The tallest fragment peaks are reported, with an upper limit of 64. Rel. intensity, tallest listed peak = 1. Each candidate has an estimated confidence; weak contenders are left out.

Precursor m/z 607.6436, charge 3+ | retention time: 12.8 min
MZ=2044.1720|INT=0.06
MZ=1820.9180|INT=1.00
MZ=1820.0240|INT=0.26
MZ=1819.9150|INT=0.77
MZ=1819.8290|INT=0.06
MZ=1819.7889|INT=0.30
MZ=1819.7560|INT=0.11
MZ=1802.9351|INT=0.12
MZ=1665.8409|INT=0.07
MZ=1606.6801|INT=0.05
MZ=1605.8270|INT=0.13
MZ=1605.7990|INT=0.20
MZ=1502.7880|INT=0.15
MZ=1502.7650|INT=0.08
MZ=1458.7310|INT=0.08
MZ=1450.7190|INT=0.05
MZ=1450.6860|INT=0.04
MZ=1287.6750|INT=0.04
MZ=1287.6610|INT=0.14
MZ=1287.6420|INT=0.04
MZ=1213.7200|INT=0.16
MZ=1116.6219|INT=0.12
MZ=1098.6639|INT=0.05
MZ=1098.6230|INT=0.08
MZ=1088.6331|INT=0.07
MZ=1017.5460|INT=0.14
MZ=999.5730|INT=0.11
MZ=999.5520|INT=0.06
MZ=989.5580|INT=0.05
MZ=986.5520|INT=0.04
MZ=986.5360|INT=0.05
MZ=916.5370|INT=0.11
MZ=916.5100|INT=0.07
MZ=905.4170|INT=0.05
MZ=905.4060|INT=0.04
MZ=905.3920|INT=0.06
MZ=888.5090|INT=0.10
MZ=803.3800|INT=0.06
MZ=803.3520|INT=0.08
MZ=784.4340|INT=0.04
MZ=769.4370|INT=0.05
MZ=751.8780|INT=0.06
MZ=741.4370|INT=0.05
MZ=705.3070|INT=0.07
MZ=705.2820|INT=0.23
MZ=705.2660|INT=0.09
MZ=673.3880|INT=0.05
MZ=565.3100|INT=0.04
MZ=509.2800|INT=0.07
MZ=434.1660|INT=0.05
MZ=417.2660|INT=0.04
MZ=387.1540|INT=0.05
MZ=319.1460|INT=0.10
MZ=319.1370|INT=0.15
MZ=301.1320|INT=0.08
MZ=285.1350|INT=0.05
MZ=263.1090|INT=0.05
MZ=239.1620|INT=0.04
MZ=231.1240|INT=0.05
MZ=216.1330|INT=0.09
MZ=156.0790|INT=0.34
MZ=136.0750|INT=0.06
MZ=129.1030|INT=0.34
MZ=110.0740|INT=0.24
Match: SKFLRHFTVVGDDYH
Confidence in the match: 99%
PTMs: none
Chemical formula: C84H121N23O23
Calculated mass: 1819.9006 Da
Explained intensity: 33%
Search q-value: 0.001
Protein: Voltage-gated hydrogen channel 1 (HVCN1, Q96D96)
Precursor neutral mass: 1819.909 Da
Assignments:
- 110.0740: imm H
- 136.0750: imm Y
- 156.0790: y1
- 216.1330: b2
- 319.1370: y2
- 434.1660: y3
- 509.2800: b8^2
- 705.2820: y6
- 751.8780: b13^2
- 769.4370: b6
- 803.3800: y13^2
- 888.5090: a7
- 905.4060: y8
- 916.5100: b7
- 989.5580: a8
- 999.5520: b8-18
- 1017.5460: b8
- 1088.6331: a9
- 1098.6230: b9-18
- 1116.6219: b9
- 1458.7310: y12
- 1502.7650: b13
- 1605.7990: y13
- 1665.8409: b14

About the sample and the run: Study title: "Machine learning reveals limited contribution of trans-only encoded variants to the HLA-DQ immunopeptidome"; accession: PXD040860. This sample is of Homo sapiens origin. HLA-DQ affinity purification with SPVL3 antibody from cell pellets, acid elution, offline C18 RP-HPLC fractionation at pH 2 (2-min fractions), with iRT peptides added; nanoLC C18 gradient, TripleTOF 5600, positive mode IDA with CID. Undigested sample; no protease applied. Recorded on TripleTOF 5600.